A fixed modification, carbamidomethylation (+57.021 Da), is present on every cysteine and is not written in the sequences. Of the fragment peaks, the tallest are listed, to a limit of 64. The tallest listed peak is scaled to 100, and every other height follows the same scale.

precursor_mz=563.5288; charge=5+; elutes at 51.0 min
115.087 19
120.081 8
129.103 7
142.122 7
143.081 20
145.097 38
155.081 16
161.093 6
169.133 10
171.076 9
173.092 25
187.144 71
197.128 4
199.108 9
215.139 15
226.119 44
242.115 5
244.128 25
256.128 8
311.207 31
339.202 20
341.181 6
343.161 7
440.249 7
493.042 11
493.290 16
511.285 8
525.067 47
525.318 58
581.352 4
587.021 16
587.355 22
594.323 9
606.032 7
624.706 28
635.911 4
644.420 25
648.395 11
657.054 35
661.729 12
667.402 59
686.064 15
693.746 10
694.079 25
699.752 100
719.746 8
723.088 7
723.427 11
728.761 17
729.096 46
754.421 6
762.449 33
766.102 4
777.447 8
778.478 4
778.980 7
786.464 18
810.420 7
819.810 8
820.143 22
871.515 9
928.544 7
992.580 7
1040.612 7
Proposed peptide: AATITATSPGALWGLDRVTFRRIIVK
Confidence: high
Mods: none
Calculated mass: 2812.6076 Da
Error: +0.0 ppm
Matched intensity: 61%
Bonds covered: 11 of 25
Protein's organism: Homo sapiens
Precursor neutral mass: 2812.608 Da
Marked peaks:
- a2, 115.087
- imm. F, 120.081
- y1-H2O, 129.103
- b2, 143.081
- internal-AT-CO, 145.097
- internal-PG, 155.081
- internal-AT, 173.092
- internal-TI-CO, 187.144
- internal-TI-H2O, 197.128
- internal-TI, 215.139
- b3-H2O, 226.119
- internal-SPG, 242.115
- b3, 244.128
- y7+++, 311.207
- b4-H2O, 339.202
- internal-TSPG, 343.161
- b5-H2O, 440.249
- b6-H2O, 511.285
- y14+++, 587.021
- y14+++ 13C, 587.355
- y10-NH3++, 635.911
- y10++, 644.420
- y16+++, 648.395
- y17+++, 667.402
- y18+++, 699.752
- y19+++, 728.761
- y20+++, 762.449
- y13-NH3++, 778.478
- y13-NH3++ 13C, 778.980
- y22+++, 819.810
- y22+++ 13C, 820.143
- y14-NH3++, 871.515
- y18-NH3++, 1040.612

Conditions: The sample under study is from Homo sapiens. Digestion protease: trypsin. Fragmented using HCD.